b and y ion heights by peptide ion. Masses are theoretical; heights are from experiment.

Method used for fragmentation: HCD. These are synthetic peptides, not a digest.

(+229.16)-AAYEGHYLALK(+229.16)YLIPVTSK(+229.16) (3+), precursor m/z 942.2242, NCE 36
301.21|9% b1+
372.24|9% b2+
376.28|18% y1+
429.72|8% b6++
463.31|11% y2+
511.25|5% b7++
535.31|7% b3+
564.36|19% y3+
567.79|5% b8++
603.31|5% b9++
663.42|3% y4+
664.35|10% b4+
721.37|7% b5+
753.99|4% y9++
760.48|100% y5+
810.53|6% y10++
838.48|32% b11++
846.05|5% y11++
858.43|14% b6+
873.56|17% y6+
902.59|7% y12++
920.01|39% b12++
976.56|51% b13++
984.12|4% y13++
986.64|10% y7+
1021.49|11% b7+
1033.10|38% b14++
1052.65|3% y14++
1081.16|5% y15++
1134.58|8% b8+
1149.71|12% y8+
1205.62|10% b9+
1227.21|3% y17++
1262.73|3% y18++
1318.70|7% b10+
1506.97|3% y9+

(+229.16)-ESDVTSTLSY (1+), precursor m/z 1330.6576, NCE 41
359.21|16% b1+
446.24|9% b2+
561.27|100% b3+
660.34|15% b4+
761.39|9% b5+
848.42|6% b6+
949.47|1% b7+

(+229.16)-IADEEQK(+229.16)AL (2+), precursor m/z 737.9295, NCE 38
343.25|84% b1+
414.29|35% b2+
529.32|100% b3+
560.40|30% y3+
636.86|54% b7++
658.36|38% b4+
672.38|33% b8++
688.46|26% y4+
787.40|30% b5+
817.50|14% y5+
915.46|21% b6+
946.54|33% y6+
1061.57|16% y7+
1132.60|46% y8+

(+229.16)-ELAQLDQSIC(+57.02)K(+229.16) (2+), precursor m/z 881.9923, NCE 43
359.21|100% b1+
376.28|20% y1+
472.30|58% b2+
536.31|35% y2+
543.33|47% b3+
649.39|8% y3+
671.39|36% b4+
736.42|9% y4+
784.48|7% b5+
864.48|7% y5+
899.50|20% b6+
979.51|4% y6+
1027.56|5% b7+
1092.59|3% y7+
1114.59|3% b8+

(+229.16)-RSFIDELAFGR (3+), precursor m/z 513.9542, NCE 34
175.12|10% y1+
193.64|3% b1++
232.14|4% y2+
237.16|4% b2++
310.69|5% b3++
367.23|4% b4++
379.21|13% y3+
424.75|100% b5++
450.25|30% y4+
489.27|33% b6++
545.81|19% b7++
563.33|18% y5+
581.33|25% b8++
654.86|5% b9++
683.37|4% b10++
692.37|38% y6+
807.40|8% y7+
848.48|1% b5+
920.48|1% y8+
977.53|2% b6+
1161.65|1% b8+

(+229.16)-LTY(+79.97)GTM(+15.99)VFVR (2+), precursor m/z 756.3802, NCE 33
175.12|66% y1+
274.19|12% y2+
343.25|100% b1+
421.26|19% y3+
444.30|13% b2+
520.32|12% y4+
687.33|6% b3+
845.40|7% b5+
992.44|6% b6+
1091.50|5% b7+
1238.57|4% b8+
1337.64|11% b9+

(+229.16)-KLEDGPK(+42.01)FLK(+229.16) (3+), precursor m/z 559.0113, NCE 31
318.72|2% y3++
376.28|88% y1+
435.25|2% b6++
452.30|40% y5++
471.35|16% b2+
480.81|9% y6++
489.36|92% y2+
520.30|15% b7++
538.32|3% y7++
593.84|6% b8++
600.39|14% b3+
636.43|100% y3+
715.42|26% b4+
772.44|30% b5+
806.53|15% y4+
903.59|4% y5+
1039.60|3% b7+

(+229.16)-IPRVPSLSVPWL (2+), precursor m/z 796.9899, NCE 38
318.18|60% y2+
343.25|36% b1+
415.23|100% y3+
440.28|5% b6++
496.83|8% b7++
514.30|4% y4+
540.34|69% b8++
589.88|56% b9++
596.41|7% b3+
638.40|40% b10++
695.48|5% b4+
731.44|14% b11++
879.56|2% b6+
898.50|1% y8+
992.65|5% b7+
1079.68|32% b8+
1178.75|54% b9+
1250.73|32% y11+

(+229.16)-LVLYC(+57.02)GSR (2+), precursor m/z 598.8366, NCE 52
175.12|49% y1+
262.15|6% y2+
319.17|14% y3+
343.25|100% b1+
442.32|100% b2+
479.20|7% y4+
555.41|47% b3+
642.27|6% y5+
718.47|3% b4+
755.35|3% y6+
854.42|3% y7+

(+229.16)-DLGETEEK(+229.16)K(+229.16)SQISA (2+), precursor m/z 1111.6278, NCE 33
345.20|96% b1+
458.28|24% b2+
515.30|17% b3+
610.39|13% y7++
644.35|32% b4+
674.91|18% y8++
745.39|11% b5+
789.96|27% y10++
854.48|7% y11++
859.50|39% b9++
862.52|16% y6+
874.44|16% b6+
882.99|10% y12++
903.02|20% b10++
939.53|71% y13++
967.05|100% b11++
1003.48|16% b7+
1023.59|66% b12++
1067.10|26% b13++
1219.78|9% y7+
1348.82|11% y8+
1360.74|6% b8+
1578.91|9% y10+

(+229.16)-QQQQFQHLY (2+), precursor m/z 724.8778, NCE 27
295.17|2% y2+
358.23|2% b1+
432.22|14% y3+
486.29|3% b2+
560.28|2% y4+
577.80|100% b7++
614.35|6% b3+
634.34|58% b8++
707.35|3% y5+
742.40|17% b4+
889.47|16% b5+
1017.53|52% b6+
1154.59|2% b7+

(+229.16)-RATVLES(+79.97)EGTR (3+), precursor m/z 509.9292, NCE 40
175.12|100% y1+
193.64|17% b1++
229.16|5% b2++
276.17|4% y2+
279.68|23% b3++
329.22|18% b4++
333.19|43% y3+
385.76|26% b5++
386.27|15% b1+
450.28|34% b6++
462.23|20% y4+
657.42|15% b4+
770.51|8% b5+

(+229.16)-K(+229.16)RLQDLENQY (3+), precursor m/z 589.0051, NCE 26
182.08|19% y1+
310.14|4% y2+
424.18|2% y3+
492.84|2% b4++
550.35|23% b5++
589.79|57% y9++
606.90|8% b6++
671.42|48% b7++
728.44|100% b8++
792.47|84% b9++